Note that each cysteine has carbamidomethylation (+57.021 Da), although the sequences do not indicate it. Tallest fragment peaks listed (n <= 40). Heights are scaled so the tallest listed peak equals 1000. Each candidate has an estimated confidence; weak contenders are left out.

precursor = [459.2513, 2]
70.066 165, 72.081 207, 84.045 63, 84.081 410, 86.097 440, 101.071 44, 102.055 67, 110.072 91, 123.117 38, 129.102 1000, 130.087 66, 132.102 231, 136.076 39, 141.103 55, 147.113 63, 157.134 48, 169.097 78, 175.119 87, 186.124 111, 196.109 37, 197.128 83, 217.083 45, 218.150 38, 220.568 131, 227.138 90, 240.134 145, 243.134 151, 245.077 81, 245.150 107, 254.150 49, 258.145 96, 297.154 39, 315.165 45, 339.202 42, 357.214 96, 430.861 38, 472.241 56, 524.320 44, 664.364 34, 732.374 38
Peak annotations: 132.10 is y1, 258.15 is b3, 315.17 is b4, 240.13 is b3-H2O, 297.15 is b4-H2O, 472.24 is internal KEDV, 72.08 is Imm-V, 84.05 is Imm-E-H2O, 84.08 is Imm-K-NH3, 86.10 is Imm-L/I, 102.06 is Imm-E
Putative peptide: TVGGKEDVI, 0.30; something unlisted, 0.70
Observed mass: 916.488 Da

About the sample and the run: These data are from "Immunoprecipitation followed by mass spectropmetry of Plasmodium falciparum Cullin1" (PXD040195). The material is from Plasmodium falciparum 3D7. The sample: material: parasite lysate (asexual erythrocytic stages); genotype: PfCullin-1 GFP knock-in; treatment: GFP-Trap immunoprecipitation; time: asynchronous culture; medium: RPMI 1640-albumax with human erythrocytes; extract: GFP-Trap eluate, in-gel tryptic digest. Enzyme: trypsin. The mass spectrometer used was Q Exactive HF, with HCD as the fragmentation method.